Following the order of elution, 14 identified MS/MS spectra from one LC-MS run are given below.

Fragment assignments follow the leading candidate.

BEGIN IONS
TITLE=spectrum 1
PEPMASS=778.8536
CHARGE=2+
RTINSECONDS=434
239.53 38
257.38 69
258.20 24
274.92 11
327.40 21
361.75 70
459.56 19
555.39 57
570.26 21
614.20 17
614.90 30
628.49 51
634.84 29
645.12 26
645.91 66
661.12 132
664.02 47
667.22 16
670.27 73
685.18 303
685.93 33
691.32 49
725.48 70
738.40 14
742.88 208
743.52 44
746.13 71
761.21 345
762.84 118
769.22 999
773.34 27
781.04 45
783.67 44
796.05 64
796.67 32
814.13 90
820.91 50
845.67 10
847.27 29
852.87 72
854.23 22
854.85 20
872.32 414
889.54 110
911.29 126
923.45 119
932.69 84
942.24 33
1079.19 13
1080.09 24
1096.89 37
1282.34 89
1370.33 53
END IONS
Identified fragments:
ion	m/z
y2	274.92
y6	685.18
y7	814.13
y8	942.24
b5	614.90
b6	742.88
b7	872.32
b11	1282.34
y5-H2O	570.26
y6-H2O	667.22
b7-H2O	854.23
b9-H2O	1079.19
Ranking:
- (+42.01)-SQNDQQEPQGQQK | high
Elemental formula: C61H97N21O27
Precursor error: +4.1 ppm
Measured neutral mass: 1555.693 Da

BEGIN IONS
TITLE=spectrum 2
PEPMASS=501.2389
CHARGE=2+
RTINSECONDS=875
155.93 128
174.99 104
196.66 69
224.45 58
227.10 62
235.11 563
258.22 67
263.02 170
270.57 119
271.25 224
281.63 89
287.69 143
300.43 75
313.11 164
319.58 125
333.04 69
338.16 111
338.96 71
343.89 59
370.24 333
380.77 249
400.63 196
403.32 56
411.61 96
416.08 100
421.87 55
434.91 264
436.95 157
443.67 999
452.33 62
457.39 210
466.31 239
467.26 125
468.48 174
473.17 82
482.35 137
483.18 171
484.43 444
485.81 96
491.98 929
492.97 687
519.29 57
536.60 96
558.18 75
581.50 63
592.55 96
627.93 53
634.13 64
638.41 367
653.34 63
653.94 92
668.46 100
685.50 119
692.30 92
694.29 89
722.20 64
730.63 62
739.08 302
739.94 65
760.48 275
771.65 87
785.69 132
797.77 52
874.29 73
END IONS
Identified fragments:
ion	m/z
y1	174.99
y2	338.16
y3	466.31
y5	638.41
y6	739.08
y6++	370.24
y7++	443.67
b2	263.02
y6-NH3	722.20
b4-H2O	403.32
a2	235.11
prec-H2O++	491.98
y6 isotope	739.94
Ranking:
- DFTGDKYR | very high
Elemental formula: C44H64N12O15
Precursor error: +1.8 ppm
Measured neutral mass: 1000.463 Da

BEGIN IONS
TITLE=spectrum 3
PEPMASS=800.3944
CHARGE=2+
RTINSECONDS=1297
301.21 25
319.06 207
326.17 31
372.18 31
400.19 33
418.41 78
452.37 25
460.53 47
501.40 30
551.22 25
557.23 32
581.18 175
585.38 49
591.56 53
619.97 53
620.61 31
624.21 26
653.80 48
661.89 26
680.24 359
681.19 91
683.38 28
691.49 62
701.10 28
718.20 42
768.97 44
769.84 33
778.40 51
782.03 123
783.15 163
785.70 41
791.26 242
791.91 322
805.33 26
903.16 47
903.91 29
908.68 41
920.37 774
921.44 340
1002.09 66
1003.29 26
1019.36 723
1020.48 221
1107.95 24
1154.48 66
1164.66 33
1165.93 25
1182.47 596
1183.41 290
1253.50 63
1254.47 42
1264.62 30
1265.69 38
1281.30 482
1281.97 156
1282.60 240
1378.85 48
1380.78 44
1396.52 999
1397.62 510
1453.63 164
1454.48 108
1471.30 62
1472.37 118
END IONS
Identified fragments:
ion	m/z
y3	319.06
y5	581.18
y6	680.24
b4	372.18
b8	805.33
b9	920.37
b10	1019.36
b11	1182.47
b13	1396.52
b14	1453.63
y4-H2O	400.19
b12-NH3	1264.62
a11	1154.48
a12	1253.50
prec-H2O++	791.26
y6 isotope	681.19
b9 isotope	921.44
b10 isotope	1020.48
b11 isotope	1183.41
b13 isotope	1397.62
b14 isotope	1454.48
Ranking:
- RAGSFTANDVYVDGK | very high
Elemental formula: C69H106N20O24
Precursor error: +3.4 ppm
Measured neutral mass: 1598.774 Da

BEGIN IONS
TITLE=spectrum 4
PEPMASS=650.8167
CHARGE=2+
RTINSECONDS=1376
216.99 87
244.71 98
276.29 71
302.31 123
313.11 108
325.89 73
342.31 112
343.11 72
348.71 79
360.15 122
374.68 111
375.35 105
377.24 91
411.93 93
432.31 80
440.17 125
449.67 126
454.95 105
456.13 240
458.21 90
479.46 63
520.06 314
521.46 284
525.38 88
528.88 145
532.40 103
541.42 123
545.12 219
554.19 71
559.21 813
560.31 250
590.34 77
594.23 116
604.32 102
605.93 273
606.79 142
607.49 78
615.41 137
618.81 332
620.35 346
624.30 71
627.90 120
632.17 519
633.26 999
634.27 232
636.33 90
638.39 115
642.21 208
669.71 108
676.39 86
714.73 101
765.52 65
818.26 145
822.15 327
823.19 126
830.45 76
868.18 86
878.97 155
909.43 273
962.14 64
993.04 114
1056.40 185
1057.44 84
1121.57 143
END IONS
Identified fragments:
ion	m/z
y4	521.46
y5	636.33
y6	765.52
y7	822.15
y8	909.43
y9	1056.40
y9++	528.88
a2	216.99
y7 isotope	823.19
y9 isotope	1057.44
Ranking:
- MLFSGEDVM(+15.99)KK | very high
Elemental formula: C56H93N13O18S2
Precursor error: -1.1 ppm
Measured neutral mass: 1299.619 Da

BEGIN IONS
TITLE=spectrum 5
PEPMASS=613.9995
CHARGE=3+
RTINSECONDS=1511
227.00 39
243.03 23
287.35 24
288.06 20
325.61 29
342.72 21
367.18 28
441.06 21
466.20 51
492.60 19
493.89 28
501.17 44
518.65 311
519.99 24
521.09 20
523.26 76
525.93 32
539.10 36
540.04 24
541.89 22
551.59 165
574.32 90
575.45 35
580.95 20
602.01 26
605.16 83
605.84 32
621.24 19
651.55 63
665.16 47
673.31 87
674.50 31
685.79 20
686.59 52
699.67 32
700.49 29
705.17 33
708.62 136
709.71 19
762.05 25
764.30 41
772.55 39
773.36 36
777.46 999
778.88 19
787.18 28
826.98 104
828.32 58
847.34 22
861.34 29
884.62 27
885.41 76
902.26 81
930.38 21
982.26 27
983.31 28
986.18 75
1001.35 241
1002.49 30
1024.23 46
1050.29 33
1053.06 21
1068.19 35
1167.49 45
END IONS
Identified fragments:
ion	m/z
y5	574.32
y6	673.31
y7	772.55
y10++	523.26
y13++	651.55
y14++	708.62
b5	539.10
b12	1167.49
b17++	847.34
b8-H2O	777.46
y5 isotope	575.45
y6 isotope	674.50
Ranking:
- (-17.03)-QIAENAGKEGSVVADKIK | high
Elemental formula: C79H134N22O28
Precursor error: +1.6 ppm
Measured neutral mass: 1838.977 Da

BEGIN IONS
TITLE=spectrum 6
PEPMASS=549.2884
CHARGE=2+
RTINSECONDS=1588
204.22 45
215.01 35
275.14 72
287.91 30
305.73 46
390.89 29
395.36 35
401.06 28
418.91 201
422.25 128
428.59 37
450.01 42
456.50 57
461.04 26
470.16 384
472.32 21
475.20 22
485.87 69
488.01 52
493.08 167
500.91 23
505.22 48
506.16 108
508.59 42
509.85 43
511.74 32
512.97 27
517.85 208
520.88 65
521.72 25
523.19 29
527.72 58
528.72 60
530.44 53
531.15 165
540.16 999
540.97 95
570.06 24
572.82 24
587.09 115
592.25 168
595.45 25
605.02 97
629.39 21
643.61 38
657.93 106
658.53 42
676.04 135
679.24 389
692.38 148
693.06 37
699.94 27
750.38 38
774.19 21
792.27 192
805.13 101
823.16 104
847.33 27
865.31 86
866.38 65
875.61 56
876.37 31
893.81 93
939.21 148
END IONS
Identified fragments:
ion	m/z
y3	275.14
y4	422.25
y5	493.08
y6	592.25
y7	679.24
y8	792.27
y9	939.21
y9++	470.16
b4	418.91
b5	506.16
b6	605.02
b7	676.04
b8	823.16
y8-H2O	774.19
b3-H2O	287.91
b4-H2O	401.06
b5-H2O	488.01
b6-H2O	587.09
b8-H2O	805.13
prec-H2O++	540.16
Ranking:
- GTM(+15.99)LSVAFAGK | very high
Elemental formula: C48H80N12O15S
Precursor error: +3.2 ppm
Measured neutral mass: 1096.562 Da

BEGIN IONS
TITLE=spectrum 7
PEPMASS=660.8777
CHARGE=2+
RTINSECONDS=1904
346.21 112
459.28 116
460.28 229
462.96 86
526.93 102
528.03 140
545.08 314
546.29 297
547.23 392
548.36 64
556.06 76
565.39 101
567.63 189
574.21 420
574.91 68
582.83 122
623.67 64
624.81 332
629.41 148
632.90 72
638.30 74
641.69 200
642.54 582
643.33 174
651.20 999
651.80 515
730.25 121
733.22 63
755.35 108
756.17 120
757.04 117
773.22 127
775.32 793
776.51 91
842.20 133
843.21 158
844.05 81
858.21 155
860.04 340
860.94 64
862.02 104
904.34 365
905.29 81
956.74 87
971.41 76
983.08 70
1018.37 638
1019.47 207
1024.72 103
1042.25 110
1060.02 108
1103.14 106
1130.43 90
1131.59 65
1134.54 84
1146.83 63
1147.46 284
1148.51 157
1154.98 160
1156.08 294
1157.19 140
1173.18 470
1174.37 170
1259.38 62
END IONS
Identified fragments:
ion	m/z
y3	346.21
y4	459.28
y7	730.25
y8	858.21
y9	971.41
y10	1134.54
y10++	567.63
b4	462.96
b7	775.32
b5-NH3	574.21
prec-H2O++	651.80
b7 isotope	776.51
Ranking:
- SVYIQAISIQAK | very high
Elemental formula: C60H101N15O18
Precursor error: -3.1 ppm
Measured neutral mass: 1319.741 Da

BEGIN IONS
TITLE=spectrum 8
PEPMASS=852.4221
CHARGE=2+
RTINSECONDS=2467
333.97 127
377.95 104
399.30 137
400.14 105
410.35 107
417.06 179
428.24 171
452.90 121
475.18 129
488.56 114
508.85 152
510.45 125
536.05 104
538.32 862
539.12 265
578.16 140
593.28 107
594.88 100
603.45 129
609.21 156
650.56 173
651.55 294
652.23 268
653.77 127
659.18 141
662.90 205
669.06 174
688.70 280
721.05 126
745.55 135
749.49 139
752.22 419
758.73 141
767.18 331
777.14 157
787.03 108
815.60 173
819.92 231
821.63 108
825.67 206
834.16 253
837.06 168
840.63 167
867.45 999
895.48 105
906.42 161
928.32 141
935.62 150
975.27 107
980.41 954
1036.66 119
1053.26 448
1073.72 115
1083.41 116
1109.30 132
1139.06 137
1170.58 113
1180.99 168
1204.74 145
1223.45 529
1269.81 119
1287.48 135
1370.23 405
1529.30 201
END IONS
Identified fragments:
ion	m/z
y3	417.06
y6	752.22
y7	867.45
y8	980.41
y9	1109.30
y10	1223.45
y11	1370.23
y12++	767.18
b3	333.97
b5	594.88
b7	837.06
b9	1053.26
b11	1287.48
b5-NH3	578.16
Ranking:
- VAYFNELDTYAEIR | very high
Elemental formula: C78H114N18O25
Precursor error: +5.5 ppm
Measured neutral mass: 1702.830 Da

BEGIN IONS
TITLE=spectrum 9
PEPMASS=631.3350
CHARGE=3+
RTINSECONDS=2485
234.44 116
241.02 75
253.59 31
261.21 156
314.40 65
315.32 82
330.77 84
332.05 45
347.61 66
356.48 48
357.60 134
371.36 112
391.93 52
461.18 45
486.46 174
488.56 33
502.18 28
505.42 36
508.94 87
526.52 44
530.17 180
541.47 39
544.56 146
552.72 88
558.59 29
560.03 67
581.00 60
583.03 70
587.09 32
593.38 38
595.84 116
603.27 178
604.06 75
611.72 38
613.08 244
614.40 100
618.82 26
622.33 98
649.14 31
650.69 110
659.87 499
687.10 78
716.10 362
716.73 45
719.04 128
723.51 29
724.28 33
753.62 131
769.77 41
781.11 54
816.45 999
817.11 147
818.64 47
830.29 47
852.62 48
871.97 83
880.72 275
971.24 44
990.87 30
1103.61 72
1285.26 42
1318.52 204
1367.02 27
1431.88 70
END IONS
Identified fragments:
ion	m/z
y9++	560.03
y10++	595.84
y11	1318.52
y11++	659.87
y12	1431.88
y12++	716.10
y13++	781.11
y14++	816.45
b2	261.21
b3	332.05
b4	461.18
y5-H2O	614.40
y15-H2O++	871.97
b9-H2O++	508.94
Ranking:
- MEAELEAPYILITDRK | high
Elemental formula: C84H138N20O27S
Precursor error: +3.7 ppm
Measured neutral mass: 1890.983 Da

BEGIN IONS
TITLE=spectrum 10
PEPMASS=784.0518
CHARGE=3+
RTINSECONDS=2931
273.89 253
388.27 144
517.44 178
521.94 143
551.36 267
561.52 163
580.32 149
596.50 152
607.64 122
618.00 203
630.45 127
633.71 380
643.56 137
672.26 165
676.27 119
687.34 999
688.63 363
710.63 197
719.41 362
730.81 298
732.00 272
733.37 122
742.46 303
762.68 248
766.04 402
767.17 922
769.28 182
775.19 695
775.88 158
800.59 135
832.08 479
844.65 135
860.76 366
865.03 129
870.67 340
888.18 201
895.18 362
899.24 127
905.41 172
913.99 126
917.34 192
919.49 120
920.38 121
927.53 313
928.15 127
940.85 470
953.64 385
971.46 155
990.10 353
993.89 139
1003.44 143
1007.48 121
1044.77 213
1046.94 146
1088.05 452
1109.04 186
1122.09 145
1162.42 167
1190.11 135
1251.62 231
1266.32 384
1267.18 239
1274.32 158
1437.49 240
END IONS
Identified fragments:
ion	m/z
y2	273.89
y3	388.27
y4	517.44
y5	630.45
y6	687.34
y7	800.59
y12++	672.26
b4	521.94
b9	1007.48
b10++	561.52
b13	1437.49
b13++	719.41
b14++	775.88
b15++	832.08
b16++	860.76
b17++	917.34
Ranking:
- MFNETNQAADLSDILGIENVR | very high
Elemental formula: C99H160N28O36S
Precursor error: +2.8 ppm
Measured neutral mass: 2349.134 Da

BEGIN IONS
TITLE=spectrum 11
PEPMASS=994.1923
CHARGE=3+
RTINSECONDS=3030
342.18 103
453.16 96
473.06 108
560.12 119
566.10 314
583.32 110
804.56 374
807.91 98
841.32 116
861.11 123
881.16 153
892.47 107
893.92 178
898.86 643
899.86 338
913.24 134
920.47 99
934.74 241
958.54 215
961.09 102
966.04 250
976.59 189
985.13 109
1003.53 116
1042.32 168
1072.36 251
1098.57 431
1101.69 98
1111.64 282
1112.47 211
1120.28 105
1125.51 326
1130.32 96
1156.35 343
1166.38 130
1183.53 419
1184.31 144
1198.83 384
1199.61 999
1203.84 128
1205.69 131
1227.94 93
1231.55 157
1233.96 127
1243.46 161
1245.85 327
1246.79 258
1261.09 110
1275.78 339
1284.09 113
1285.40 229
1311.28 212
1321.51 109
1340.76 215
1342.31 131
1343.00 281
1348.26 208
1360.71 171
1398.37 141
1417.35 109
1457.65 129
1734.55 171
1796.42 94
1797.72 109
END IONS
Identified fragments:
ion	m/z
y13	1343.00
y27++	1417.35
y21-H2O++	1072.36
b8 or b17++	934.74
a12 or b24++	1275.78
Ranking:
- M(+15.99)VVLTYPNNPTGATYTQAEVEALAAVIK | high
Elemental formula: C133H214N32O43S
Precursor error: +9.6 ppm
Measured neutral mass: 2979.555 Da

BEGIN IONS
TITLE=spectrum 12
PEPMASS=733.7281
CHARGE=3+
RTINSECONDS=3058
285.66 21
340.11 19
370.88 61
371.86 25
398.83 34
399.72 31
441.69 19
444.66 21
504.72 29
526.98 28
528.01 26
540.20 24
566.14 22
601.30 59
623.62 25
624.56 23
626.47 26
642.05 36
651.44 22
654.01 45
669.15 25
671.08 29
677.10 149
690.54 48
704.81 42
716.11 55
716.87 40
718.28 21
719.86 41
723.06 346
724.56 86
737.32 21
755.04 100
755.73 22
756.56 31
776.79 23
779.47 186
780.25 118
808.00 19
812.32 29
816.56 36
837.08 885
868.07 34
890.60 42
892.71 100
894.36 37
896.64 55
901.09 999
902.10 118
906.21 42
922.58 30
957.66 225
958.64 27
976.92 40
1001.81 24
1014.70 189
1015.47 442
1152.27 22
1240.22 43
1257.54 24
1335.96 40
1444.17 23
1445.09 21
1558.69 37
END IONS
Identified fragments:
ion	m/z
y12++	723.06
y13++	779.47
y14++	837.08
y15++	901.09
y16++	957.66
y17++	1014.70
y17+++	677.10
b7-H2O	737.32
Ranking:
- GIDIQDLPYVIHYDLPLSK | high
Elemental formula: C103H159N23O30
Precursor error: +0.1 ppm
Measured neutral mass: 2198.162 Da

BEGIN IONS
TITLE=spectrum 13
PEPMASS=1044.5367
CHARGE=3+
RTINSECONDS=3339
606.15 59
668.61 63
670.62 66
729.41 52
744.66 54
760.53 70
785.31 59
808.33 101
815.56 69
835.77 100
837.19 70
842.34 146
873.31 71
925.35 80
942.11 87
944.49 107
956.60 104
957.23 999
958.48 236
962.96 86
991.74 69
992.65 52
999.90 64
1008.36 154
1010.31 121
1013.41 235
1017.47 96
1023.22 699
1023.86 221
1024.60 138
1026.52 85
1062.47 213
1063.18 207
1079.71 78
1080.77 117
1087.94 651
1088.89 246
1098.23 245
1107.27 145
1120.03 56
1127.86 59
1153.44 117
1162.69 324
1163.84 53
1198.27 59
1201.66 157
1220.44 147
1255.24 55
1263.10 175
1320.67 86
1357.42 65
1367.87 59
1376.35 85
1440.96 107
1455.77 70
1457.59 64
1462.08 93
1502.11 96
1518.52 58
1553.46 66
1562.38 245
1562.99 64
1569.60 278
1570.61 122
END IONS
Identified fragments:
ion	m/z
y7	808.33
y9	1008.36
y10	1107.27
y11	1220.44
y12	1357.42
y14	1569.60
y14++	785.31
y15++	835.77
y19++	1087.94
b7	729.41
b8	842.34
b9	957.23
b17++	956.60
b18++	1013.41
b19++	1062.47
b20++	1098.23
b21++	1162.69
b22++	1198.27
b23++	1263.10
b25++	1376.35
b21-H2O++	1153.44
b11 or y21++	1201.66
y14 isotope	1570.61
Ranking:
- RSESGVIIDPFFLTPDHLVAEAENLM(+15.99)SK | very high
Elemental formula: C139H219N35O45S
Precursor error: +7.6 ppm
Measured neutral mass: 3130.588 Da

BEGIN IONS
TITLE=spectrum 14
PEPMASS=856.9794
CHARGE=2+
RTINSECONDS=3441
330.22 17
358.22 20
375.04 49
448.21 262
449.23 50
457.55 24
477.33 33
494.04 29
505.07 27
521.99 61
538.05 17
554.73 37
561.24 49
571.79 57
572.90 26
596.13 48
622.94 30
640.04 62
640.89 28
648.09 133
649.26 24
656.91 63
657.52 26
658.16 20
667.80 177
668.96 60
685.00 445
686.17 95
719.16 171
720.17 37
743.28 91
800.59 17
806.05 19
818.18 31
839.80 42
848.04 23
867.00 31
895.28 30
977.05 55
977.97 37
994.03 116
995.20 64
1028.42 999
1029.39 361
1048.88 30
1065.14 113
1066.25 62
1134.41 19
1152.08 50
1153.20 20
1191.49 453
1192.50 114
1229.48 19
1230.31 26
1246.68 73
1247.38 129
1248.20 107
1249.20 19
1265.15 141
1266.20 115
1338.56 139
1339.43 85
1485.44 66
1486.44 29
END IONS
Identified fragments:
ion	m/z
y4	448.21
y5	561.24
y6	648.09
y7	719.16
y8	818.18
y10	1028.42
y11	1191.49
y11++	596.13
y12	1338.56
y13++	743.28
b3	375.04
b4	521.99
b5	685.00
b7	895.28
b9	1065.14
b4-NH3	505.07
b10-H2O	1134.41
b11-H2O	1247.38
a4	494.04
y4 isotope	449.23
y6 isotope	649.26
b5 isotope	686.17
y7 isotope	720.17
y10 isotope	1029.39
b9 isotope	1066.25
y11 isotope	1192.50
b11-H2O isotope	1248.20
y12 isotope	1339.43
Ranking:
- LNFFYPLVASIPGFK | very high
Elemental formula: C87H125N17O19
Precursor error: +6.1 ppm
Measured neutral mass: 1711.944 Da

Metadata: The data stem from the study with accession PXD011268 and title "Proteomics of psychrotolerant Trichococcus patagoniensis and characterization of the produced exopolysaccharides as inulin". Organism(s): Trichococcus patagoniensis. Sample conditions: strain: DSM 18806T; material: cells; treatment: growth at 30 °C; extract: French press lysate, in-gel tryptic digest; fraction: gel slice b. Enzyme: trypsin. Fragmentation by CID; spectra measured on LTQ Orbitrap. Fragment tolerance: 0.5 m/z.